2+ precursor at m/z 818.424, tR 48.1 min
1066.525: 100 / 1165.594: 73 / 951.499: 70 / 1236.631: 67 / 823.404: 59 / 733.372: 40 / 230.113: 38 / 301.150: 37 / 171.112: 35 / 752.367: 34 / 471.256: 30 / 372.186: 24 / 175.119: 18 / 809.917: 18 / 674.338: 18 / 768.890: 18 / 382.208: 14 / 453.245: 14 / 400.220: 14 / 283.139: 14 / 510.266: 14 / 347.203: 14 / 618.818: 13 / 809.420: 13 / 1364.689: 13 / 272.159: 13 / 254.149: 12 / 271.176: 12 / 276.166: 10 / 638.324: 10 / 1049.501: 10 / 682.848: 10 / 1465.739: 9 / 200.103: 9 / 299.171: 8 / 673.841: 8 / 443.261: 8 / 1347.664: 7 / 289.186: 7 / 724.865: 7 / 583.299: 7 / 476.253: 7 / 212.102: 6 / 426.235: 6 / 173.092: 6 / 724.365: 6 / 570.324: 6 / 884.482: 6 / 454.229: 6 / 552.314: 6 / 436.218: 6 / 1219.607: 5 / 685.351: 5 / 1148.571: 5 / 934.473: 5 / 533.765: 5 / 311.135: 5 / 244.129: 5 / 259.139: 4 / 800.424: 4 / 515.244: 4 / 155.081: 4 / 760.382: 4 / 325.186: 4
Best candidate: VATQAVDKANQYATR
Certainty: 99%
Matched intensity: 95% | Cleavages seen: 14 of 14 | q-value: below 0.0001 | Source protein: Large ribosomal subunit protein bL20 (rplT, Q5LMG5) | Location: 34-48 | Order not shown by the fragments: none
Peaks accounted for:
1066.525: 100 "y9" / 1165.594: 73 "y10" / 951.499: 70 "y8" / 1236.631: 67 "y11" / 823.404: 59 "y7" / 733.372: 40 "y13²⁺" / 230.113: 38 "TQ internal" / 301.150: 37 "ATQ internal" / 171.112: 35 "b2" / 752.367: 34 "y6" / 471.256: 30 "b5" / 372.186: 24 "ATQA internal" / 175.119: 18 "y1" / 809.917: 18 "p-NH3²⁺" / 674.338: 18 "y12-NH3²⁺" / 768.890: 18 "y14²⁺" / 382.208: 14 "b4-H2O" / 453.245: 14 "b5-H2O" / 400.220: 14 "b4" / 283.139: 14 "ATQ-H2O internal" / 510.266: 14 "y4" / 347.203: 14 "y3" / 618.818: 13 "y11²⁺" / 809.420: 13 "p-H2O²⁺" / 1364.689: 13 "y12" / 272.159: 13 "b3" / 254.149: 12 "b3-H2O" / 271.176: 12 "?" / 276.166: 10 "y2" / 638.324: 10 "y5" / 1049.501: 10 "y9-NH3" / 682.848: 10 "y12²⁺" / 1465.739: 9 "y13" / 200.103: 9 "QA internal" / 299.171: 8 "QAV internal" / 673.841: 8 "y12-H2O²⁺" / 443.261: 8 "a5" / 1347.664: 7 "y12-NH3" / 289.186: 7 "?" / 724.865: 7 "y13-NH3²⁺" / 583.299: 7 "y10²⁺" / 476.253: 7 "y8²⁺" / 212.102: 6 "TQ-H2O internal" / 426.235: 6 "?" / 173.092: 6 "AT internal" / 724.365: 6 "y13-H2O²⁺" / 570.324: 6 "b6" / 884.482: 6 "b9" / 454.229: 6 "b5-NH3" / 552.314: 6 "b6-H2O" / 436.218: 6 "?" / 1219.607: 5 "y11-NH3" / 685.351: 5 "b7" / 1148.571: 5 "y10-NH3" / 934.473: 5 "y8-NH3" / 533.765: 5 "y9²⁺" / 311.135: 5 "?" / 244.129: 5 "DK internal" / 259.139: 4 "y2-NH3" / 800.424: 4 "?" / 515.244: 4 "?" / 155.081: 4 "AT-H2O internal" / 760.382: 4 "y14-NH3²⁺" / 325.186: 4 "?"

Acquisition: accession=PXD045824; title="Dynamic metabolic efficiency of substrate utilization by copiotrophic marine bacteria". The study's record names Alteromonas macleodii and Ruegeria pomeroyi DSS-3. Sample conditions: strain: DSS-3; material: cells; medium: acetate. Digestion of the proteins employed trypsin. Instrument | Orbitrap Fusion.